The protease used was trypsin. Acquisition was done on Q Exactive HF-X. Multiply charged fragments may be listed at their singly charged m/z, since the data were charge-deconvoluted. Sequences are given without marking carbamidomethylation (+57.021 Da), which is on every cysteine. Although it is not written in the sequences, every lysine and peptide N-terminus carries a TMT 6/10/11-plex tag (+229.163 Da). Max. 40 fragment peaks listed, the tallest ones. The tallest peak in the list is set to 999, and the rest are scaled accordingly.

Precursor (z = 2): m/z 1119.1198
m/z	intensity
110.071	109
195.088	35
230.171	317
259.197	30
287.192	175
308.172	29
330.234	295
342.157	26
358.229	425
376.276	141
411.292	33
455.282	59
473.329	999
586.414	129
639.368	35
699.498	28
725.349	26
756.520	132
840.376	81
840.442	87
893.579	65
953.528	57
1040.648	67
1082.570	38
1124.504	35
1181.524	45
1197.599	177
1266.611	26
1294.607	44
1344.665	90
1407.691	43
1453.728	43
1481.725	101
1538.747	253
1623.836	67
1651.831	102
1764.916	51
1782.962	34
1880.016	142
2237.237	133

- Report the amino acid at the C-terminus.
  That is lysine (K).

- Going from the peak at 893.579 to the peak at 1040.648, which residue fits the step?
  The difference is 147.069, which corresponds to phenylalanine (F), residue mass 147.068.

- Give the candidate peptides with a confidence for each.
  GAPPSSNIEDFHGLLPK, near certain, 99%

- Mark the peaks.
  * 110.071 = Imm-H
* 195.088 = int HG
* 230.171 = intact tag
* 259.197 = a1
* 287.192 = b1
* 308.172 = int HGL
* 330.234 = a2
* 342.157 = int FHG
* 358.229 = b2
* 376.276 = y1
* 455.282 = b3
* 473.329 = y2
* 586.414 = y3
* 639.368 = b5
* 699.498 = y4
* 756.520 = y5
* 840.442 = b7
* 893.579 = y6
* 953.528 = b8
* 1040.648 = y7
* 1082.570 = b9
* 1197.599 = b10
* 1344.665 = b11
* 1453.728 = a12
* 1481.725 = b12
* 1538.747 = b13
* 1623.836 = a14
* 1651.831 = b14
* 1764.916 = b15
* 1782.962 = y14
* 1880.016 = y15
* 2237.237 = precursor

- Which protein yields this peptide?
  Matrin-3 (MATR3, P43243), residues 271 to 287.

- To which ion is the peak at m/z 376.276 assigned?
  Ion y1 is the peak at m/z 376.276: the last residue (K), charge 1+.